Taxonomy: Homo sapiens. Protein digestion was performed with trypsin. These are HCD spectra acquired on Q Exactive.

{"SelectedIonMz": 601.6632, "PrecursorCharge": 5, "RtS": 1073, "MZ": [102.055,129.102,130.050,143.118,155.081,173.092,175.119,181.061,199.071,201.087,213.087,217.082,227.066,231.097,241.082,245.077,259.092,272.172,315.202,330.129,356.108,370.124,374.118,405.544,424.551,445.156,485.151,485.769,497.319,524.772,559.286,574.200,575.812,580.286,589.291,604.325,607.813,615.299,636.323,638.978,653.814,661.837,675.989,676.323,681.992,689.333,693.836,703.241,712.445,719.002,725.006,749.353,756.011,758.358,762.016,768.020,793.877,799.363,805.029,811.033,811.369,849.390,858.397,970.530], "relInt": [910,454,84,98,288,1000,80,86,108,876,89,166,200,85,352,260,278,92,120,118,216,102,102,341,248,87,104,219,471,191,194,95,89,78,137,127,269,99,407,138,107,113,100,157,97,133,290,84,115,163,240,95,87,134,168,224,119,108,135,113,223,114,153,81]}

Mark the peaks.
175.119 y1 +R
272.172 y2 +P
497.319 y4 +PK
712.445 y6 +SK
970.530 y8 +EE
485.769 y8++
559.286 y9++ +M[+15.9949]
607.813 y10++ +P
405.544 y10+++
636.323 y11++ +G
424.551 y11+++
693.836 y12++ +D
758.358 y13++ +E
793.877 y14++ +A
858.397 y15++ +E
615.299 y16+++ +K
638.978 y17+++ +A
681.992 y18+++ +E
725.006 y19+++ +E
768.020 y20+++ +E
811.033 y21+++ +E
201.087 b2 +AE
330.129 b3 +E
445.156 b4 +D
574.200 b5 +E
703.241 b6 +E
575.812 y10-CH4SO++
604.325 y11-CH4SO++
661.837 y12-CH4SO++
749.353 y13-H2O++
849.390 y15-H2O++
173.092 a2
155.081 internal GP
199.071 internal ES-H2O
217.082 internal ES
227.066 internal ED-H2O
231.097 internal EE-CO
241.082 internal EE-H2O
245.077 internal ED
259.092 internal EE
356.108 internal EED-H2O
374.118 internal EED
102.055 imm(E)
811.369 y21+++ isotope

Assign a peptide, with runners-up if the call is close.
AEEDEEEEEAKEAEDGPM[+15.9949]EESKPKPR
Probability correct: 99%

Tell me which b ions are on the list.
b2, b3, b4, b5 and b6.

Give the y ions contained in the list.
y1, y2, y4, y6, y8, y9, y10, y11, y12, y13, y14, y15, y16, y17, y18, y19, y20 and y21.

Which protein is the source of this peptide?
Troponin T, cardiac muscle (TNNT2, P45379), residues 53 to 78.